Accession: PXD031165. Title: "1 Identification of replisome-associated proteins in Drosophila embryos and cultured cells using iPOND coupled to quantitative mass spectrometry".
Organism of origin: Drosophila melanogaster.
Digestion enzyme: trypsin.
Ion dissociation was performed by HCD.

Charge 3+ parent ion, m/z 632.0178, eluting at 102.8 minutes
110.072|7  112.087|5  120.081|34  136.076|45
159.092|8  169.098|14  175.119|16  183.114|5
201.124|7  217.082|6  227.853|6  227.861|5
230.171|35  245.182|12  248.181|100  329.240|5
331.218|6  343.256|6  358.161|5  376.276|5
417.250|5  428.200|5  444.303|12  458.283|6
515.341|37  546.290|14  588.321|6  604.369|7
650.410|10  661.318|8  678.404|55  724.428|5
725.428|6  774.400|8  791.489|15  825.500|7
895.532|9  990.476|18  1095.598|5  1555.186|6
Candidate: (tmt)-TLAYIISELDELER
Certainty: 99%
Molecular formula: C82[13C]4H141N18[15N]O28
Monoisotopic mass: 1893.0298 Da
Error: +0.9 ppm
Cleavages seen: 11 of 13
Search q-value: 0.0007
Organism: Drosophila melanogaster
Neutral mass: 1893.032 Da
Order not fixed by the main ion series: S7-E8, L12-E13
Fragment ions: 112.087 -> R-NH3 immonium; 136.076 -> Y immonium; 175.119 -> y(1)+; 183.114 -> int IS-H2O; 201.124 -> int IS; 217.082 -> int SE; 230.171 -> intact tag; 331.218 -> b(1)+; 358.161 -> int ELD; 417.250 -> y(3)+; 444.303 -> b(2)+; 515.341 -> b(3)+; 546.290 -> y(4)+; 650.410 -> a(4)+; 661.318 -> y(5)+; 678.404 -> b(4)+; 774.400 -> y(6)+; 791.489 -> b(5)+; 990.476 -> y(8)+